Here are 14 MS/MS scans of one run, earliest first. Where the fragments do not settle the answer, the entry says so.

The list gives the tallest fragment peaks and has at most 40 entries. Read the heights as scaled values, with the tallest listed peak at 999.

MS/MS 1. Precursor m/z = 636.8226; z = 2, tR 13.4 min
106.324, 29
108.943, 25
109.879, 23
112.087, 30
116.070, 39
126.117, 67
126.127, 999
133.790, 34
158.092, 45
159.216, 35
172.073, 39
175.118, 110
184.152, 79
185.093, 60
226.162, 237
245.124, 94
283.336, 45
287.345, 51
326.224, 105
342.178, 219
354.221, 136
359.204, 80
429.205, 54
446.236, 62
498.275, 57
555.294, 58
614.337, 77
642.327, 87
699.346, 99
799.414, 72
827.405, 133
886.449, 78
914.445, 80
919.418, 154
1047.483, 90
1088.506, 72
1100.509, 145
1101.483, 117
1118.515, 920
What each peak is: none made
Peptide call: no peptide assigned

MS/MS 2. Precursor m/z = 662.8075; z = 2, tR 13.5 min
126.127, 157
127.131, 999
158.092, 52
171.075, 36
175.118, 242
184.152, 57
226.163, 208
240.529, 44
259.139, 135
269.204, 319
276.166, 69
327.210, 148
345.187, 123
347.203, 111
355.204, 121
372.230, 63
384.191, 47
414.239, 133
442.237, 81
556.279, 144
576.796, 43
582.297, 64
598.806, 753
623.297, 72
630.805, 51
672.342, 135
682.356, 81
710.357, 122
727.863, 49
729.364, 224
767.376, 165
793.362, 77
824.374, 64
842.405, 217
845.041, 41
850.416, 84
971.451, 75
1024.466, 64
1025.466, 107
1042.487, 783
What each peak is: none made
Peptide call: no reliable match

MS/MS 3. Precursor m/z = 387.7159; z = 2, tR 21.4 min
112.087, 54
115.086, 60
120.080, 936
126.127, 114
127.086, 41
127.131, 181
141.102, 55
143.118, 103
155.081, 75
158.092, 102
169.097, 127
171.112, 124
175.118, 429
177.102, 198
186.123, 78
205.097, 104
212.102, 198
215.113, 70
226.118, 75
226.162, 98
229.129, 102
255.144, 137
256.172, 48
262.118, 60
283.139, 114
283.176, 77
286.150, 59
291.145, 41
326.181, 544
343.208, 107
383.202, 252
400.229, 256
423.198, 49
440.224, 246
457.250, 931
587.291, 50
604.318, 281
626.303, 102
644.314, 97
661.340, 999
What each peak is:
175.118: y1
343.208: y3
400.229: y4
457.250: y5
229.129: y5++
604.318: y6
661.340: y7
171.112: b2
158.092: y1-NH3
326.181: y3-NH3
383.202: y4-NH3
440.224: y5-NH3
587.291: y6-NH3
644.314: y7-NH3
143.118: a2
127.086: internal GP-CO
141.102: internal PA-CO
155.081: internal GP
169.097: internal PA
177.102: internal GF-CO
205.097: internal GF
212.102: internal GGP
226.118: internal GPA
262.118: internal GFG
283.139: internal GGPA
112.087: imm R-NH3
120.080: imm F
Peptide call: IGFGGPAR [very likely]
Modified residues: none
From protein: TIR domain-containing protein (KCV87_11985, A0AA45LAI1)
Protein's organism: Actinosynnema pretiosum

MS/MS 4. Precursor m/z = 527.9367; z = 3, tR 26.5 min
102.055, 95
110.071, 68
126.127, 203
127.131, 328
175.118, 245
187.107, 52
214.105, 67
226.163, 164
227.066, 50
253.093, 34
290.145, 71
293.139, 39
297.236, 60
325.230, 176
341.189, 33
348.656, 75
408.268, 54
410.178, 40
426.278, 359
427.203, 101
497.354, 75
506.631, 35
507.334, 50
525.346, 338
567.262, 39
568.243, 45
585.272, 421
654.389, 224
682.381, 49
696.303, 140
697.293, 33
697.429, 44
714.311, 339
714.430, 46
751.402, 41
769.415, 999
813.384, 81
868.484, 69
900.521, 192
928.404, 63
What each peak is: none made
Peptide call: no confident match

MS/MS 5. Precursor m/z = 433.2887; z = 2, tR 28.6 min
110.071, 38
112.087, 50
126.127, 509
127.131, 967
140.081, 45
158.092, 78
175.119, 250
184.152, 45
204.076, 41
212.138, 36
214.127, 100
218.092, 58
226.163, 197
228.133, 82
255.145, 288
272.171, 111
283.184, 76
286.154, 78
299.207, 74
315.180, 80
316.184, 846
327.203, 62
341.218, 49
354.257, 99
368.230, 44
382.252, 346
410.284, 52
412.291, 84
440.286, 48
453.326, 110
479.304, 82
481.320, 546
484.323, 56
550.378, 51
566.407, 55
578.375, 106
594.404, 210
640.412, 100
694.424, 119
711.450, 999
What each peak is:
175.119: y1
272.171: y2
484.323: y4
382.252: b3
594.404: b5
158.092: y1-NH3
255.145: y2-NH3
226.163: a2
354.257: a3
112.087: imm R-NH3
Peptide call: RPKLVPR [toss-up]

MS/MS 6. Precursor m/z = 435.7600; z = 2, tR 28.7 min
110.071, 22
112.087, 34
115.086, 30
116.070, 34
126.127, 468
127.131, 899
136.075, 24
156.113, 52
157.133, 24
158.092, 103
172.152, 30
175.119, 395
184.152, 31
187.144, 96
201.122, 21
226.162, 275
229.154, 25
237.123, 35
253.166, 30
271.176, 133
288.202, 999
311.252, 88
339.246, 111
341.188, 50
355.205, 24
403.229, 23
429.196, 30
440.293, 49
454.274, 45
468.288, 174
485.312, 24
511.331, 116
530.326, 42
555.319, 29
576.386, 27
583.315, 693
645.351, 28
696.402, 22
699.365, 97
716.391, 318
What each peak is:
175.119: y1
288.202: y2
454.274: b4
583.315: b5
696.402: b6
158.092: y1-NH3
271.176: y2-NH3
253.166: b2-NH3
555.319: a5
201.122: internal LS
112.087: imm R-NH3
Peptide call: RLSPELR [long shot]

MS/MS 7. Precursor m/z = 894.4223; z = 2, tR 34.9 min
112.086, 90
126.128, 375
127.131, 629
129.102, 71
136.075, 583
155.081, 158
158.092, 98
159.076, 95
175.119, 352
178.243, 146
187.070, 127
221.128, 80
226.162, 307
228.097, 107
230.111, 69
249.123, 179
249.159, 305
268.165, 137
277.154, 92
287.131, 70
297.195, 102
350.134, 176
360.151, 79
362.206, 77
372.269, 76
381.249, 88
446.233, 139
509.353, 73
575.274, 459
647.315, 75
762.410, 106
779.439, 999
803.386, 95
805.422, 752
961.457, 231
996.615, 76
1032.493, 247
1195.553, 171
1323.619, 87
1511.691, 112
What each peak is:
175.119: y1
446.233: y4
575.274: y5
803.386: y7
961.457: y9
1032.493: y10
1195.553: y11
1323.619: y13
1511.691: y15
277.154: b2
158.092: y1-NH3
287.131: y2-NH3
249.159: a2
230.111: internal TGA
112.086: imm R-NH3
136.075: imm Y
Peptide call: YLSTGAYAGTLDEAAER [very likely]
Modified residues: none
From protein: O-phosphoserine sulfhydrylase (KCV87_15445, A0AA45LD05)
Protein's organism: Actinosynnema pretiosum

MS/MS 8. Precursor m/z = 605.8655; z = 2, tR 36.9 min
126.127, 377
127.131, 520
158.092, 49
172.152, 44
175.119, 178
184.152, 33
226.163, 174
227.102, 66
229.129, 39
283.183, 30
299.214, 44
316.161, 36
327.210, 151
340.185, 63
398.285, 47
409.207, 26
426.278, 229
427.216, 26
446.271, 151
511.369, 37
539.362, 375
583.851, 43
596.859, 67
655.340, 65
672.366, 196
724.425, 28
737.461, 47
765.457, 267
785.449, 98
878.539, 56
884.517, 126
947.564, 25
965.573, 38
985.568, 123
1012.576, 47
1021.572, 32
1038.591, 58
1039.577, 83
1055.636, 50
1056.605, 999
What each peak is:
175.119: y1
672.366: y6
785.449: y7
884.517: y8
327.210: b3
426.278: b4
539.362: b5
965.573: b9
158.092: y1-NH3
229.129: y2-NH3
655.340: y6-NH3
947.564: b9-H2O
299.214: a3
398.285: a4
511.369: a5
596.859: p-H2O++
427.216: internal TIDP
Peptide call: RAVVLTIDPAR [likely]

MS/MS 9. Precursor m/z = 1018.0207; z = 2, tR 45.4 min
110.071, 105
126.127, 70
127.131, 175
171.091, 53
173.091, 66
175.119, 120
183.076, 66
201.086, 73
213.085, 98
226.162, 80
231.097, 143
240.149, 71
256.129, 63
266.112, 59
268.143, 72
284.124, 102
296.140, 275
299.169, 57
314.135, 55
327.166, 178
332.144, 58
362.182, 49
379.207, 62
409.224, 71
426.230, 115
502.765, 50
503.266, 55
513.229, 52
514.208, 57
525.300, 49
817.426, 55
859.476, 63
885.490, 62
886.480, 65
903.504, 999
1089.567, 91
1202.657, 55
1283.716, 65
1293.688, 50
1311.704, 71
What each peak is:
175.119: y1
379.207: y3
903.504: y9
1089.567: y11
1202.657: y12
201.086: b2
362.182: y3-NH3
885.490: y9-H2O
886.480: y9-NH3
183.076: b2-H2O
284.124: b3-H2O
514.208: b5-H2O
173.091: a2
213.085: internal DP
231.097: internal TE
256.129: internal PTG
314.135: internal DPT
327.166: internal PTGA
332.144: internal TET
525.300: internal PTGAVV
Peptide call: EATETSTLIADPTGAVVGFR [very likely]
Modified residues: none
From protein: VOC family protein (KCV87_26405, A0AA45L4B7)
Protein's organism: Actinosynnema pretiosum

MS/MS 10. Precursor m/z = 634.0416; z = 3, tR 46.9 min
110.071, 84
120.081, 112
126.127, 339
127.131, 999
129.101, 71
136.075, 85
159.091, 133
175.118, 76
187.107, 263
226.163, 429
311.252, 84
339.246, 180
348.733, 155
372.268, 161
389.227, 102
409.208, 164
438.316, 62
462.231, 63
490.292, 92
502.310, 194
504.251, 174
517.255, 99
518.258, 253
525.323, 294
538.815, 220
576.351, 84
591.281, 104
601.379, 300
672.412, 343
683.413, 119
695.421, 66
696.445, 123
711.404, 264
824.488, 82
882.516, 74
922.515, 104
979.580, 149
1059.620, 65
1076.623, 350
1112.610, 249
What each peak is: none made
Peptide call: unidentified

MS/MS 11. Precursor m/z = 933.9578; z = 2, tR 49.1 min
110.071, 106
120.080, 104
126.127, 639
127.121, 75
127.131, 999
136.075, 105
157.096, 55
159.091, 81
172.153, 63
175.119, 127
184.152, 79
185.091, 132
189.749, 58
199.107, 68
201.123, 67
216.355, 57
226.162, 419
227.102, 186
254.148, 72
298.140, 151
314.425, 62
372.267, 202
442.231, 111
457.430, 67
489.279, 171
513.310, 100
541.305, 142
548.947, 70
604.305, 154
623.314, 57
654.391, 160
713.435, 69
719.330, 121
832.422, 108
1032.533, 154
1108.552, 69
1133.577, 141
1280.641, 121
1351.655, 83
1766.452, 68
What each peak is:
175.119: y1
489.279: y4
604.305: y5
719.330: y6
832.422: y7
1032.533: y9
1133.577: y10
1280.641: y11
185.091: b2-H2O
298.140: internal PEA
120.080: imm F
Peptide call: TTSPEAFTSLLDDVQSR [near certain]
Modified residues: none
From protein: MBL fold metallo-hydrolase (KCV87_28025, A0AA45L533)
Protein's organism: Actinosynnema pretiosum

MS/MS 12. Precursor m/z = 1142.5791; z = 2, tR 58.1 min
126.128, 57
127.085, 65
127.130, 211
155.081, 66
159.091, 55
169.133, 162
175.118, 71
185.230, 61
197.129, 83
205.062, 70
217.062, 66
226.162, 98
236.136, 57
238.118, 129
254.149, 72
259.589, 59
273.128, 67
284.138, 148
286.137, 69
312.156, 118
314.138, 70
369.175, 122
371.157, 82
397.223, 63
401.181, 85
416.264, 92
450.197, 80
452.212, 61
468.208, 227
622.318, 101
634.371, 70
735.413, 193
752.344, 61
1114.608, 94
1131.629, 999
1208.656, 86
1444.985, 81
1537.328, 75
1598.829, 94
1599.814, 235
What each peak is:
175.118: y1
416.264: y4
634.371: y6
735.413: y7
1131.629: y10
1598.829: y15
205.062: b2
401.181: b4
1114.608: y10-NH3
238.118: b3-CH4SO
452.212: b5-CH4SO
622.318: b7-CH4SO
254.149: internal GPV
286.137: internal DGL
312.156: internal PVD
369.175: internal GPVD
371.157: internal GPTD
397.223: internal PWI
468.208: internal PGPTD
159.091: imm W
Peptide call: M(ox)GPVDGLPGPTDPWITFAGLAR [very likely]
Modified residues: oxidation on M1
From protein: TIGR03560 family F420-dependent LLM class oxidoreductase (KCV87_13735, A0AA45LC46)
Protein's organism: Actinosynnema pretiosum

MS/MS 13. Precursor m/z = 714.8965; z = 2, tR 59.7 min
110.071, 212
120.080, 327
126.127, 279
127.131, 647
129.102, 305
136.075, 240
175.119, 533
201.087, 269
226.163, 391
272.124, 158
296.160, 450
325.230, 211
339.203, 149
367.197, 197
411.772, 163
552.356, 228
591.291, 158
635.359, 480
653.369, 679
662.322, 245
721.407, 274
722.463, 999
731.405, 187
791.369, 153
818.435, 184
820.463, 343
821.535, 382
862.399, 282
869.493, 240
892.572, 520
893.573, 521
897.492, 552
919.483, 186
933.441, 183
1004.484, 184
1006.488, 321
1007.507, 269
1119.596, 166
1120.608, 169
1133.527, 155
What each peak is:
175.119: y1
820.463: y7
296.160: b3
367.197: b4
818.435: b8-H2O
339.203: a4
136.075: imm Y
Peptide call: (pyro)-QIAAELVQLYAAR [likely]

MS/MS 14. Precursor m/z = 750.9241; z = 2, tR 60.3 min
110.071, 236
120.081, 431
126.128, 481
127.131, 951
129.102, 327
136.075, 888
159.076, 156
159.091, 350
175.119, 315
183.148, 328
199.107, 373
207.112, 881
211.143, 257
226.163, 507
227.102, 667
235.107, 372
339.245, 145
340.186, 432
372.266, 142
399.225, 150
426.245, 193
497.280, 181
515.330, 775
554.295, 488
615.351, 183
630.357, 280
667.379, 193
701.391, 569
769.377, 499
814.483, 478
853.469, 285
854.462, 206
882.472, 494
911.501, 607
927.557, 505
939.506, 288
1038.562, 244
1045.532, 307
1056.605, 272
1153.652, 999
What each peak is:
175.119: y1
515.330: y5
630.357: y6
701.391: y7
814.483: y8
927.557: y9
1056.605: y10
1153.652: y11
235.107: b2
399.225: y8-NH3++
853.469: b8-H2O
207.112: a2
183.148: internal LP-CO
199.107: internal PE-CO
211.143: internal LP
227.102: internal PE
340.186: internal LPE
136.075: imm Y
Peptide call: AYLPELLADVLAGR [near certain]
Modified residues: none
From protein: Alcohol dehydrogenase catalytic domain-containing protein (KCV87_15335, A0AA45LCR2)
Protein's organism: Actinosynnema pretiosum

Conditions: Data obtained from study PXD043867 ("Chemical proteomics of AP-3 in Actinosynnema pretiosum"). The sample derives from Actinosynnema pretiosum. Recorded for this sample: strain: ATCC 31280; material: mycelium cell lysate; genotype: wild type; extract: photoaffinity probe pull-down, streptavidin enrichment; tmt mix: dead-YNE control probe (126) and QG-YNE AP-3 probe (127). Digestion protease: trypsin. Acquisition details: instrument Orbitrap Fusion Lumos, fragmentation HCD.